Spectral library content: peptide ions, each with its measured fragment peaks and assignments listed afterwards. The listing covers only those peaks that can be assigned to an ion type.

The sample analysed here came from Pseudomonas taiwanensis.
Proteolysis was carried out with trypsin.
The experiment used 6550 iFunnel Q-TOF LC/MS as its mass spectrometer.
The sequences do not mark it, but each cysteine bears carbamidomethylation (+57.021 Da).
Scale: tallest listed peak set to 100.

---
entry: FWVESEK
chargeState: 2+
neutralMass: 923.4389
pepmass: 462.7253
data:
- [72.081, 14, "imm V"]
- [120.081, 100, "imm F"]
- [129.102, 10, "y1-H2O"]
- [159.089, 12, "imm W"]
- [229.118, 4, "VE internal"]
- [276.154, 3, "y2"]
- [306.159, 38, "a2"]
- [334.155, 54, "b2"]
- [363.190, 15, "y3"]
- [453.723, 4, "precursor-H2O^2"]
- [474.214, 4, "y4-H2O"]
- [492.227, 16, "y4"]
- [591.298, 83, "y5"]
- [777.373, 21, "y6"]
Est. probability: 0.99

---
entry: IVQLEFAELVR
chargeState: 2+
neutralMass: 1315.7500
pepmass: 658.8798
data:
- [72.080, 12, "imm V"]
- [86.096, 100, "imm L/I"]
- [101.070, 37, "imm Q"]
- [102.055, 12, "imm E"]
- [120.081, 6, "imm F"]
- [175.119, 7, "y1"]
- [185.164, 21, "a2"]
- [213.159, 23, "b2"]
- [274.185, 7, "y2"]
- [341.217, 19, "b3"]
- [454.299, 7, "b4"]
- [516.311, 9, "y4"]
- [543.801, 9, "y9-H2O^2"]
- [552.805, 6, "y9^2"]
- [587.349, 7, "y5"]
- [734.421, 11, "y6"]
- [863.467, 17, "y7"]
- [976.544, 11, "y8"]
- [1104.602, 6, "y9"]
- [1105.601, 8, "y9+i"]
Est. probability: 0.99

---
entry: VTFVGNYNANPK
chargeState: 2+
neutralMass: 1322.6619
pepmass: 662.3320
data:
- [72.081, 86, "imm V"]
- [120.080, 45, "imm F"]
- [173.128, 19, "a2"]
- [201.123, 100, "b2"]
- [244.167, 23, "y2"]
- [330.179, 61, "b3-H2O"]
- [348.191, 44, "b3"]
- [358.206, 14, "y3"]
- [419.263, 12, "a4"]
- [429.244, 19, "y4"]
- [447.255, 11, "b4"]
- [488.750, 9, "y9^2"]
- [653.820, 16, "precursor-NH3^2"]
- [877.418, 47, "y8"]
- [878.411, 40, "b8-NH3"]
- [976.485, 16, "y9"]
- [977.481, 18, "y9+i"]
- [1062.495, 10, "b10-H2O"]
- [1123.552, 29, "y10"]
- [1224.595, 10, "y11"]
Est. probability: 0.99